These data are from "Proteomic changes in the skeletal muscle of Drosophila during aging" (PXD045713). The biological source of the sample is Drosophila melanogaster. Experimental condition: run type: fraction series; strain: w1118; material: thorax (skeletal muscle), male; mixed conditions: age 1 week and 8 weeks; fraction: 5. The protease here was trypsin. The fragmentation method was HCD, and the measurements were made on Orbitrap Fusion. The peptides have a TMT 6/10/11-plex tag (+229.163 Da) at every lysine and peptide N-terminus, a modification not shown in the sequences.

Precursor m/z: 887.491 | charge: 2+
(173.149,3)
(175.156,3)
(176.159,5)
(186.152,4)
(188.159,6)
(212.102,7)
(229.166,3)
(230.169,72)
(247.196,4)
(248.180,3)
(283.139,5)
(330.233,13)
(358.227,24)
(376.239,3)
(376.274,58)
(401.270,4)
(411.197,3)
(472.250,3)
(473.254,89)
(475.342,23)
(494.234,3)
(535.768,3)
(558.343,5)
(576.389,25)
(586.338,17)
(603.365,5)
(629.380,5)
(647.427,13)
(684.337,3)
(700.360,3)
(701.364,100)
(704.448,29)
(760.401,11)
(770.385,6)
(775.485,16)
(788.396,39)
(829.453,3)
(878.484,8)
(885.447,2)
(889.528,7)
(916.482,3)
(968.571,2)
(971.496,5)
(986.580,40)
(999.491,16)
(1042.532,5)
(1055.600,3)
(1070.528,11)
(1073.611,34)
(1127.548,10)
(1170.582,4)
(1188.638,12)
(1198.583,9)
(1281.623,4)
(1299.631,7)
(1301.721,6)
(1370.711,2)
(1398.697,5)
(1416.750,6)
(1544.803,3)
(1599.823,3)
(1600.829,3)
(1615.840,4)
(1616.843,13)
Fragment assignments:
* 376.274 = y1 +K
* 475.342 = y2 +V
* 576.389 = y3 +T
* 647.427 = y4 +A
* 704.448 = y5 +G
* 775.485 = y6 +A
* 889.528 = y7 +N
* 986.580 = y8 +P
* 1073.611 = y9 +S
* 1188.638 = y10 +D
* 1301.721 = y11 +I
* 1416.750 = y12 +D
* 358.227 = b1 +Q
* 473.254 = b2 +D
* 586.338 = b3 +I
* 701.364 = b4 +D
* 788.396 = b5 +S
* 885.447 = b6 +P
* 999.491 = b7 +N
* 1070.528 = b8 +A
* 1127.548 = b9 +G
* 1198.583 = b10 +A
* 1299.631 = b11 +T
* 1398.697 = b12 +V
* 968.571 = y8-18
* 1055.600 = y9-18
* 700.360 = y12-17^2+
* 684.337 = b4-17
* 770.385 = b5-18
* 1281.623 = b11-18
* 330.233 = a1
* 558.343 = a3
* 760.401 = a5
* 971.496 = a7
* 1042.532 = a8
* 1370.711 = a12
* 878.484 = p-18^2+
* 212.102 = internal-PN
* 283.139 = internal-PNA
* 411.197 = internal-PNAGA
* 230.169 = cleaved tag
Plausible peptides:
  QDIDSPNAGATVK - 0.99
Share of listed intensity explained: 89% | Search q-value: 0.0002 | Measured neutral mass: 1772.967 Da | Residues whose order the peaks leave open: none